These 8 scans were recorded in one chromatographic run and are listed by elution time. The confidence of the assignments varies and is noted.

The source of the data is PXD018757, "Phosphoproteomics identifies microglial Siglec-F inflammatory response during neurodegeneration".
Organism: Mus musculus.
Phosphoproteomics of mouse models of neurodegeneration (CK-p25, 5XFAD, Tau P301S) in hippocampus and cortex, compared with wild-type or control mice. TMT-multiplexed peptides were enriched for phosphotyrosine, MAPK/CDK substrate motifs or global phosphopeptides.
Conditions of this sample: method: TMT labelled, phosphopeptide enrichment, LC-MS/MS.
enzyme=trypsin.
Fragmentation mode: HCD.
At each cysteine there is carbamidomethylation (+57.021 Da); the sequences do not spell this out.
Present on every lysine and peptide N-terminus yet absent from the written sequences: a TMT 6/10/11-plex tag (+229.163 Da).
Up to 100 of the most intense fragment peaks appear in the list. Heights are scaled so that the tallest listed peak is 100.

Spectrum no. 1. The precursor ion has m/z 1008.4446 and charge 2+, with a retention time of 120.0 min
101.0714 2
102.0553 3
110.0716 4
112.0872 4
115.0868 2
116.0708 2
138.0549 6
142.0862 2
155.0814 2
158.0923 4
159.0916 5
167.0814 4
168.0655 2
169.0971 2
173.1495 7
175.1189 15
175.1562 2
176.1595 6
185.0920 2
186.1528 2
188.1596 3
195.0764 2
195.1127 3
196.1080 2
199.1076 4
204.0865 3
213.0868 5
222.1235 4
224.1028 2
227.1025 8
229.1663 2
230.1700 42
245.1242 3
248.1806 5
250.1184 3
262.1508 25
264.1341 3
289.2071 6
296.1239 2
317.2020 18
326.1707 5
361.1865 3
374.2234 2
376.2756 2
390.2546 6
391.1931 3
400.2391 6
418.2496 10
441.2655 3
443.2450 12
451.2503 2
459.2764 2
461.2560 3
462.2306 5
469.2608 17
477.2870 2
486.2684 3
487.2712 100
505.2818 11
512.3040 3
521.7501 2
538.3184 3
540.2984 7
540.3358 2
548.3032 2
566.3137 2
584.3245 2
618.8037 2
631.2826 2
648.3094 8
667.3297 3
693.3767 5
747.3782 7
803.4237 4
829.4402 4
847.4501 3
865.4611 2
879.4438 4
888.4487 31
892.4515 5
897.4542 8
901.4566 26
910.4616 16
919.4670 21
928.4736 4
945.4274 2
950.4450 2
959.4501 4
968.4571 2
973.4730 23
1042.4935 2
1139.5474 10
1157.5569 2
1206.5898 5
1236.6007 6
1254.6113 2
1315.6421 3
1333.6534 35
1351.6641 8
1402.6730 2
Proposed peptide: STS[+79.9663]PPPS[+79.9663]PEVWAESR 99%
Mass error: +5.2 ppm
Fragment assignments: 175.1189 y1, 262.1508 y2, 391.1931 y3, 462.2306 y4, 648.3094 y5, 747.3782 y6, 973.4730 y8, 317.2020 b1, 418.2496 b2, 158.0923 y1-NH3, 245.1242 y2-NH3, 631.2826 y5-NH3, 521.7501 y9-H3PO4++, 1139.5474 y10-H3PO4, 1236.6007 y11-H3PO4, 618.8037 y11-H3PO4++, 1333.6534 y12-H3PO4, 667.3297 y12-H3PO4++, 400.2391 b2-H2O, 487.2712 b3-H3PO4, 584.3245 b4-H3PO4, 945.4274 b7-H3PO4, 289.2071 a1, 390.2546 a2, 959.4501 p-H3PO4++, 195.1127 int. PP, 199.1076 int. PE-CO, 227.1025 int. PE, 326.1707 int. PEV, 102.0553 E immonium, 112.0872 R-NH3 immonium, 159.0916 W immonium, 230.1700 whole tag

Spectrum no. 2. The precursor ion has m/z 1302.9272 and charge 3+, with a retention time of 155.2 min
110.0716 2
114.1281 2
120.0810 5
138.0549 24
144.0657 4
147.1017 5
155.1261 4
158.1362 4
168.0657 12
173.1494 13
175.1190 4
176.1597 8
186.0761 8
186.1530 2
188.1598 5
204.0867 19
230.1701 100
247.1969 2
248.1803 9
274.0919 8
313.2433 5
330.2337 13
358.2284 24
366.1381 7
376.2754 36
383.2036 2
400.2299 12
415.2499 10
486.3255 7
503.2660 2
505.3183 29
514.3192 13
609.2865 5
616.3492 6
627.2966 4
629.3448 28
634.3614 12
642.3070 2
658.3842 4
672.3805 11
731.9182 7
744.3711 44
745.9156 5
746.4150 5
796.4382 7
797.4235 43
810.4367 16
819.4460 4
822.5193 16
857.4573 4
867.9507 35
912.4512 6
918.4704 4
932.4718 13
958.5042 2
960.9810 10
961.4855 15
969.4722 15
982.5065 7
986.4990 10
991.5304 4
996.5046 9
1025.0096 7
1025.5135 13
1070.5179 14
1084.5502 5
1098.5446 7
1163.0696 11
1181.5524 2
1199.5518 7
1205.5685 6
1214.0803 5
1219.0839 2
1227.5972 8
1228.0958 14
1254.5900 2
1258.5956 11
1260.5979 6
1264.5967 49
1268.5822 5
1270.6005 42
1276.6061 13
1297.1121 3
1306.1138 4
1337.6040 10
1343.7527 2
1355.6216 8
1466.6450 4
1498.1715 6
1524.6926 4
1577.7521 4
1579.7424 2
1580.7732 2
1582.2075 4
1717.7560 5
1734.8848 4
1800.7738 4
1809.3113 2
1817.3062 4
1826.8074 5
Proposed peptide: QGVDDIEKFEDEGAGFEESS[+79.9663]ETGDYEEK 85%; else QGVDDIEKFEDEGAGFEES[+79.9663]SETGDYEEK 10%
Too few site-determining ions to place the modification firmly.
Mass error: +2.5 ppm
Fragment assignments (first sequence): 376.2754 y1, 505.3183 y2, 634.3614 y3, 797.4235 y4, 912.4512 y5, 969.4722 y6, 1070.5179 y7, 1199.5518 y8, 1582.2075 y23++, 358.2284 b1, 415.2499 b2, 514.3192 b3, 629.3448 b4, 744.3711 b5, 857.4573 b6, 986.4990 b7, 1343.7527 b8, 672.3805 b8++, 745.9156 b9++, 810.4367 b10++, 1734.8848 b11, 867.9507 b11++, 932.4718 b12++, 960.9810 b13++, 996.5046 b14++, 1025.0096 b15++, 1098.5446 b16++, 1163.0696 b17++, 1227.5972 b18++, 1498.1715 b23++, 616.3492 y3-H2O, 1181.5524 y8-H2O, 1268.5822 y9-H3PO4, 1355.6216 y10-H3PO4, 1219.0839 b18-NH3++, 330.2337 a1, 486.3255 a3, 958.5042 a7, 120.0810 F immonium, 230.1701 whole tag, 746.4150 b9++ 13C, 961.4855 b13++ 13C, 1025.5135 b15++ 13C, 1228.0958 b18++ 13C

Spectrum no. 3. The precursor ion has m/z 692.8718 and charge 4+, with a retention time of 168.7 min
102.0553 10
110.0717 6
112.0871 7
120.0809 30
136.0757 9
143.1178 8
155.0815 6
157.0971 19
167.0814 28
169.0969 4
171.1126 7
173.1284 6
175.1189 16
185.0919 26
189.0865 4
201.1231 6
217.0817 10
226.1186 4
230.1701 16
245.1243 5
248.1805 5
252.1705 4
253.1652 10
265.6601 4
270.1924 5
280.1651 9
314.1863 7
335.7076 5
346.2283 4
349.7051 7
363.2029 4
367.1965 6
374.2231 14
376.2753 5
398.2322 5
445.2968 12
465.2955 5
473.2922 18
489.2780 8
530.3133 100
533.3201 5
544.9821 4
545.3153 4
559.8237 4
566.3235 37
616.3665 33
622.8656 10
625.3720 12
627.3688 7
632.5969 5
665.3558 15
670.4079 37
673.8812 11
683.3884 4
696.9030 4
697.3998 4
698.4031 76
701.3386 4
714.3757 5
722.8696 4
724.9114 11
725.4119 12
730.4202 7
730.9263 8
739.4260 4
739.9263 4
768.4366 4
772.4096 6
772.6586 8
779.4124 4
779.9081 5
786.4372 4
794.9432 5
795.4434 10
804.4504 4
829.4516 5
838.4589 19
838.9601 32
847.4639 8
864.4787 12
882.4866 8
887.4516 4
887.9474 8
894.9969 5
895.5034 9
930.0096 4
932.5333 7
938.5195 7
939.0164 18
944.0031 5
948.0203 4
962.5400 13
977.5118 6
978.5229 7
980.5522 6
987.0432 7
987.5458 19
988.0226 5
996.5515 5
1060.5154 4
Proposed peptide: GSVGPAPSLSELDLRPPS[+79.9663]PINLSR 98%
Mass error: +3.9 ppm
Fragment assignments: 175.1189 y1, 489.2780 y4, 1060.5154 y9, 665.3558 y11++, 722.8696 y12++, 779.4124 y13++, 887.4516 y15++, 374.2231 b2, 473.2922 b3, 530.3133 b4, 627.3688 b5, 698.4031 b6, 882.4866 b8, 245.1243 y2-NH3, 768.4366 y7-H3PO4, 962.5400 y9-H3PO4, 559.8237 y10-H3PO4++, 616.3665 y11-H3PO4++, 673.8812 y12-H3PO4++, 730.4202 y13-H3PO4++, 794.9432 y14-H3PO4++, 838.4589 y15-H3PO4++, 938.5195 y17-H3PO4++, 987.0432 y18-H3PO4++, 864.4787 b8-H2O, 894.9969 b16-NH3++, 346.2283 a2, 445.2968 a3, 670.4079 a6, 155.0815 int. GP, 157.0971 int. VG, 167.0814 int. PS-H2O, 169.0969 int. PA, 173.1284 int. SL-CO, 185.0919 int. PS, 189.0865 int. SE-CO, 201.1231 int. SL, 217.0817 int. SE, 226.1186 int. GPA, 270.1924 int. LR, 102.0553 E immonium, 112.0871 R-NH3 immonium, 230.1701 whole tag, 730.9263 y13-H3PO4++ 13C, 779.9081 y13++ 13C, 838.9601 y15-H3PO4++ 13C, 887.9474 y15++ 13C, 895.5034 b16-NH3++ 13C

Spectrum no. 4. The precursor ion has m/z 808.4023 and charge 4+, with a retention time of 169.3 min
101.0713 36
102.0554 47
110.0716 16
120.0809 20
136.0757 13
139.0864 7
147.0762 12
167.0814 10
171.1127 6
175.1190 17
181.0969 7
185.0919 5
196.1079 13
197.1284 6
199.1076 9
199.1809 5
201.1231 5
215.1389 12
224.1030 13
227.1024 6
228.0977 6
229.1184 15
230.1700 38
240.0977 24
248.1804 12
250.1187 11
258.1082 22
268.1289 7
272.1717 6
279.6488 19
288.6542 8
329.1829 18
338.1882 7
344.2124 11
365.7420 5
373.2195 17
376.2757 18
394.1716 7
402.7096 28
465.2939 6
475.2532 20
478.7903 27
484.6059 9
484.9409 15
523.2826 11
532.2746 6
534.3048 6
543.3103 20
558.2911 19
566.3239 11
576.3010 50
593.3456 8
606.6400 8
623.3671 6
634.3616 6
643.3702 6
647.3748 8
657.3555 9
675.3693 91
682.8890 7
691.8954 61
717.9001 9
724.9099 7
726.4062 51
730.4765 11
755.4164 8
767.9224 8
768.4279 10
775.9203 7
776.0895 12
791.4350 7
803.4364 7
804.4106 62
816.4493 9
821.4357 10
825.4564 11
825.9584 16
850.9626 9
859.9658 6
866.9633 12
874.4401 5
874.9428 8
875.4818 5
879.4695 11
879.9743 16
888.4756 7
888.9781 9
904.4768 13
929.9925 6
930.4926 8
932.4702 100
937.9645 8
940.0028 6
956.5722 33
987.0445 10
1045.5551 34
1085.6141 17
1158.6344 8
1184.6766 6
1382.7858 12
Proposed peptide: NMTVEQLLTGS[+79.9663]PTS[+79.9663]PTVEPEKPTR 90%; else NMTVEQLLT[+79.9663]GSPTS[+79.9663]PTVEPEKPTR 5%
Too few site-determining ions to place the modification firmly.
Mass error: +1.6 ppm
Fragment assignments (first sequence): 175.1190 y1, 373.2195 y3, 730.4765 y4, 365.7420 y4++, 956.5722 y6, 478.7903 y6++, 1085.6141 y7, 543.3103 y7++, 1184.6766 y8, 643.3702 y9++, 1382.7858 y10, 691.8954 y10++, 874.4401 y13++, 344.2124 b1, 475.2532 b2, 576.3010 b3, 675.3693 b4, 804.4106 b5, 932.4702 b6, 1045.5551 b7, 1158.6344 b8, 534.3048 y7-H2O++, 634.3616 y9-H2O++, 682.8890 y10-H2O++, 726.4062 y11-H3PO4++, 825.4564 y13-H3PO4++, 558.2911 b3-H2O, 657.3555 b4-H2O, 647.3748 a4, 904.4768 a6, 171.1127 int. PT-CO, 181.0969 int. PT-H2O, 197.1284 int. LT-H2O, 199.1076 int. PT, 201.1231 int. TV, 215.1389 int. LT, 227.1024 int. EP, 229.1184 int. VE, 240.0977 int. EQ-H2O, 258.1082 int. EQ, 101.0713 Q immonium, 102.0554 E immonium, 230.1700 whole tag, 825.9584 y13-H3PO4++ 13C, 874.9428 y13++ 13C

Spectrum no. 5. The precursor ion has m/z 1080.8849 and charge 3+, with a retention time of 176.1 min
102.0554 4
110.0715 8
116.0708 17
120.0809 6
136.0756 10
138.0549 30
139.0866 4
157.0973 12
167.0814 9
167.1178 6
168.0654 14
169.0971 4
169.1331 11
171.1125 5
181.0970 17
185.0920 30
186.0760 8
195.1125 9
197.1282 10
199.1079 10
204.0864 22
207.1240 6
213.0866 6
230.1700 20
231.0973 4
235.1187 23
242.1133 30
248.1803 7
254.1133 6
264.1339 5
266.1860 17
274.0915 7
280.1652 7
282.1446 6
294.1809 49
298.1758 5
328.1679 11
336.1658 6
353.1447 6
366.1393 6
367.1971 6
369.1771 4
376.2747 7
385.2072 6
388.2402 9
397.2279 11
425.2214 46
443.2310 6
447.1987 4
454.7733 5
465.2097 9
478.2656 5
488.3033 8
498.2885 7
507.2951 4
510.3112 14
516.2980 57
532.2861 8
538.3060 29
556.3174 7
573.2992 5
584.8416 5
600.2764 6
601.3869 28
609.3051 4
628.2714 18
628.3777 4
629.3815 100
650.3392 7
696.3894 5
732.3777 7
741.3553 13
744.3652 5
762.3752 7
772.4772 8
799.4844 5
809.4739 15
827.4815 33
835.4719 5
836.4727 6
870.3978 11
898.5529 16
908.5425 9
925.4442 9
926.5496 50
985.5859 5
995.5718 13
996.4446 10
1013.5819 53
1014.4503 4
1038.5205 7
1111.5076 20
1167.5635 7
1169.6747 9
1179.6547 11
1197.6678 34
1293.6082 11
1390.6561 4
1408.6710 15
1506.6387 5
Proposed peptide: GTQLPTVSPSPPVMIPTVPHTEYIEGS[+79.9663]P 90%; else GTQLPTVSPSPPVMIPTVPHT[+79.9663]EYIEGSP 10%
Too few site-determining ions to place the modification firmly.
Mass error: +9.3 ppm
Fragment assignments (first sequence): 116.0708 y1, 1506.6387 y13, 388.2402 b2, 516.2980 b3, 629.3815 b4, 827.4815 b6, 926.5496 b7, 1013.5819 b8, 1197.6678 b10, 185.0920 y2-H3PO4, 242.1133 y3-H3PO4, 1014.4503 y9-H3PO4, 1111.5076 y10-H3PO4, 1408.6710 y13-H3PO4, 498.2885 b3-H2O, 809.4739 b6-H2O, 908.5425 b7-H2O, 995.5718 b8-H2O, 1179.6547 b10-H2O, 488.3033 a3, 601.3869 a4, 799.4844 a6, 898.5529 a7, 985.5859 a8, 1169.6747 a10, 167.1178 int. PP-CO, 169.1331 int. PV-CO, 171.1125 int. PT-CO, 181.0970 int. PT-H2O, 195.1125 int. PP, 197.1282 int. PV, 199.1079 int. PT, 207.1240 int. PH-CO, 213.0866 int. TE-H2O, 231.0973 int. TE, 235.1187 int. PH, 264.1339 int. PSP-H2O, 280.1652 int. PTV-H2O, 282.1446 int. PSP, 294.1809 int. PPV, 298.1758 int. PTV, 328.1679 int. PVM, 336.1658 int. PHT, 369.1771 int. SPSP, 385.2072 int. PTVS, 425.2214 int. PPVM, 443.2310 int. MIPT, 465.2097 int. PHTE, 478.2656 int. PSPPV, 532.2861 int. PTVPH, 538.3060 int. PPVMI, 609.3051 int. PSPPVM, 628.2714 int. PHTEY, 741.3553 int. PHTEYI, 102.0554 E immonium, 110.0715 H immonium, 136.0756 Y immonium, 230.1700 whole tag

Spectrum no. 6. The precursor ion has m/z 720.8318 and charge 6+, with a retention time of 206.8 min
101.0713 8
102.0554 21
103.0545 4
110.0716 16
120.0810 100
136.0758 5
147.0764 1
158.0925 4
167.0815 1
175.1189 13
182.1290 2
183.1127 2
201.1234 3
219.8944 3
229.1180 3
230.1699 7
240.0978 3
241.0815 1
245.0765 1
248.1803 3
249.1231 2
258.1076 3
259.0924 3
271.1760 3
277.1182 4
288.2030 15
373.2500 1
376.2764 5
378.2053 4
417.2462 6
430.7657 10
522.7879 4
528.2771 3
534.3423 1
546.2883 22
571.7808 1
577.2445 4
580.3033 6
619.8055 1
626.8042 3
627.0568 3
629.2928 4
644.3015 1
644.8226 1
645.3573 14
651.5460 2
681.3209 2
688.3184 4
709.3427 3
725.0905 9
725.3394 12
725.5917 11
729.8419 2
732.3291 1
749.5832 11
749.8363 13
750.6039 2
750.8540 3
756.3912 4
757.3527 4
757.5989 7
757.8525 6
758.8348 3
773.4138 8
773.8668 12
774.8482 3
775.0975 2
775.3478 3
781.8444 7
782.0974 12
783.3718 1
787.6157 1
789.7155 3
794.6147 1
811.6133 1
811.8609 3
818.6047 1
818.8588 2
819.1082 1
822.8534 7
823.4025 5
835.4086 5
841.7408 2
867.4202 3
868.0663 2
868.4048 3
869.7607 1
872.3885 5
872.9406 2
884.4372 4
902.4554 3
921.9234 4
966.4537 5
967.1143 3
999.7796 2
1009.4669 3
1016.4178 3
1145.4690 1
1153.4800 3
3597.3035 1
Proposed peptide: SAKDS[+79.9663]DDEEEVVHVDRDHFMDEFFEQVEEIR 95%
Mass error: +1.5 ppm
Fragment assignments: 175.1189 y1, 288.2030 y2, 417.2462 y3, 546.2883 y4, 645.3573 y5, 773.4138 y6, 902.4554 y7, 373.2500 b3++, 430.7657 b4++, 571.7808 b6++, 629.2928 b7++, 822.8534 b10++, 872.3885 b11++, 921.9234 b12++, 868.0663 b18+++, 158.0925 y1-NH3, 271.1760 y2-NH3, 528.2771 y4-H2O, 756.3912 y6-NH3, 378.2053 y6-H2O++, 522.7879 b6-H3PO4++, 580.3033 b7-H3PO4++, 644.8226 b8-H3PO4++, 709.3427 b9-H3PO4++, 773.8668 b10-H3PO4++, 823.4025 b11-H3PO4++, 872.9406 b12-H3PO4++, 201.1234 int. EV-CO, 229.1180 int. EV, 240.0978 int. EQ-H2O, 241.0815 int. EE-H2O, 245.0765 int. DE, 249.1231 int. EF-CO, 258.1076 int. EQ, 259.0924 int. EE, 277.1182 int. EF, 101.0713 Q immonium, 102.0554 E immonium, 110.0716 H immonium, 120.0810 F immonium, 230.1699 whole tag, 868.4048 b18+++ 13C

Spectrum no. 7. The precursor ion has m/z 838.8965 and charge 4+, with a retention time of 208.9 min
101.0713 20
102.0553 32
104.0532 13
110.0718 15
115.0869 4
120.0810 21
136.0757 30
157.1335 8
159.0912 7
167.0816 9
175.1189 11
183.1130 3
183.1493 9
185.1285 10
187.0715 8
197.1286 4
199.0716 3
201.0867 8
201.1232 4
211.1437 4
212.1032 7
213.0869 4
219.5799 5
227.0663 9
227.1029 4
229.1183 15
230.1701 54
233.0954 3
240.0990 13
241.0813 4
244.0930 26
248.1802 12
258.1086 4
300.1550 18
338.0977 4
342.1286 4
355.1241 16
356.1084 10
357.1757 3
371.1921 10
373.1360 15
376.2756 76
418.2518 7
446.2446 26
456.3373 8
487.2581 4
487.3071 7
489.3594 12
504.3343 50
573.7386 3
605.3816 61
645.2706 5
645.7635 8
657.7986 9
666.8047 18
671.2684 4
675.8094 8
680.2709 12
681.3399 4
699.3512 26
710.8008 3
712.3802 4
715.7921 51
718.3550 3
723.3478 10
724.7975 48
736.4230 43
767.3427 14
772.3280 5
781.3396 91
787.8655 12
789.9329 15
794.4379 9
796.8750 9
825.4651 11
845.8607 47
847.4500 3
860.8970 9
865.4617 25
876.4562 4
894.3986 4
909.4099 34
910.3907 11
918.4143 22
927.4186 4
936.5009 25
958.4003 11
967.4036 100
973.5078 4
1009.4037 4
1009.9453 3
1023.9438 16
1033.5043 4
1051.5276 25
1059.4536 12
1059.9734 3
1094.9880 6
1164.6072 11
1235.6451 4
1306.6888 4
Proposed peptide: SEPSS[+79.9663]PDHGSSAIEQDLAALDAEMTQK 70%; else SEPS[+79.9663]SPDHGSSAIEQDLAALDAEMTQK 30%
Too few site-determining ions to place the modification firmly.
Fragment assignments (first sequence): 376.2756 y1, 504.3343 y2, 605.3816 y3, 736.4230 y4, 865.4617 y5, 936.5009 y6, 1051.5276 y7, 1164.6072 y8, 1235.6451 y9, 1306.6888 y10, 446.2446 b2, 1009.4037 b7, 573.7386 b8++, 645.7635 b10++, 724.7975 b12++, 781.3396 b13++, 845.8607 b14++, 967.4036 b16++, 1023.9438 b17++, 1094.9880 b19++, 487.3071 y2-NH3, 847.4500 y5-H2O, 699.3512 b5-H3PO4, 680.2709 b11-H2O++, 675.8094 b12-H3PO4++, 715.7921 b12-H2O++, 772.3280 b13-H2O++, 796.8750 b14-H3PO4++, 860.8970 b15-H3PO4++, 918.4143 b16-H3PO4++, 958.4003 b16-H2O++, 418.2518 a2, 157.1335 int. AI-CO, 185.1285 int. AI, 187.0715 int. DA, 201.0867 int. AE, 201.1232 int. DL-CO, 213.0869 int. PD, 227.1029 int. EP, 229.1183 int. DL, 233.0954 int. MT, 240.0990 int. EQ-H2O, 244.0930 int. QD, 258.1086 int. EQ, 300.1550 int. DLA, 355.1241 int. EQD-H2O, 357.1757 int. QDL, 371.1921 int. IEQ, 373.1360 int. EQD, 101.0713 Q immonium, 102.0553 E immonium, 104.0532 M immonium, 110.0718 H immonium, 230.1701 whole tag

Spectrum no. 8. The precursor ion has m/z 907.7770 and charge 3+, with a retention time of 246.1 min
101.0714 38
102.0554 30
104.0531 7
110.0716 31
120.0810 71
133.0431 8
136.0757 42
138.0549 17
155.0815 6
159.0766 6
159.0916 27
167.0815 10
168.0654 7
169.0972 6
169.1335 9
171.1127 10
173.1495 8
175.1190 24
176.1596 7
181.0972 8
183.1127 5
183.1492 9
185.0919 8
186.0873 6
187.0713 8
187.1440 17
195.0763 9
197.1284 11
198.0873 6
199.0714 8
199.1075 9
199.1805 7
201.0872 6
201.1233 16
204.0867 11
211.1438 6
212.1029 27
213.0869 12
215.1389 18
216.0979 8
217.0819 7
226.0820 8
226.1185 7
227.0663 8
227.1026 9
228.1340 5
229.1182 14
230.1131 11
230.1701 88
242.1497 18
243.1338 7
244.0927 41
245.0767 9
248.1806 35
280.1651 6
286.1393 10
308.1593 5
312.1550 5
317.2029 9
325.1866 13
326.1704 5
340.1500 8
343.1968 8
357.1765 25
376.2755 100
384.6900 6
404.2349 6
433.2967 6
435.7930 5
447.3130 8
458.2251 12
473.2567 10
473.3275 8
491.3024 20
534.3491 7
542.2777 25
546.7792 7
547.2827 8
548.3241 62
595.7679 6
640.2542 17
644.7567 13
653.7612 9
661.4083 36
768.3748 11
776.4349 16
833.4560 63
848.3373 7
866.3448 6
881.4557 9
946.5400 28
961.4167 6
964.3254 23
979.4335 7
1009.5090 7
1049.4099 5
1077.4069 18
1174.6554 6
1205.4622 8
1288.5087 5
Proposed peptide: SSS[+79.9663]S[+79.9663]PELQTLQDILGDLGDK 90%; else SS[+79.9663]SS[+79.9663]PELQTLQDILGDLGDK 5%
Too few site-determining ions to place the modification firmly.
Mass error: +4.7 ppm
Fragment assignments (first sequence): 376.2755 y1, 491.3024 y2, 548.3241 y3, 661.4083 y4, 776.4349 y5, 833.4560 y6, 946.5400 y7, 1174.6554 y9, 317.2029 b1, 404.2349 b2, 964.3254 b6, 1077.4069 b7, 1205.4622 b8, 473.2567 b3-H3PO4, 640.2542 b4-H3PO4, 866.3448 b6-H3PO4, 979.4335 b7-H3PO4, 1288.5087 b9-H2O, 1049.4099 a7, 286.1393 int. LGD, 325.1866 int. LQT-H2O, 343.1968 int. LQT, 357.1765 int. LQD, 458.2251 int. TLQD, 101.0714 Q immonium, 102.0554 E immonium, 230.1701 whole tag